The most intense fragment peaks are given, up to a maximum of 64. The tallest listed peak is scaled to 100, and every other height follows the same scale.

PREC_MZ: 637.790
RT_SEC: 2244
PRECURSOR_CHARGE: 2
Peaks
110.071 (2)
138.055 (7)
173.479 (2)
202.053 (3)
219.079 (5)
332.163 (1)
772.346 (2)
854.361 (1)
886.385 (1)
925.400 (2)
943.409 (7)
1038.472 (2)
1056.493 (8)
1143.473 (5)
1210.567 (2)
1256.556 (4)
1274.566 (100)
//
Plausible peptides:
1. AM(ox)LGNSEDHTAL (probable)
Modifications: oxidation on M2
Calculated mass: 1273.5609 Da
Intensity explained: 86%
Protein: Sorting nexin-2 (SNX2, O60749)
Protein positions: 349-360
Fragment assignments: H immonium 110.071, b2 219.079, b3 332.163, y7 772.346, y8 886.385, y9-H2O 925.400, y9 943.409, y10 1056.493, b11 1143.473, precursor 1274.566

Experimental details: The sample material stems from Homo sapiens. Experimental condition: run type: fraction series; strain: SK-N-MC expressing HLA-A*02:01; material: cells; health: Ewing sarcoma; treatment: untreated; extract: HLA class I peptides (bb7.2 immunoprecipitation); fraction: 7. Protease digestion: not performed. Instrument for these spectra: Orbitrap Fusion.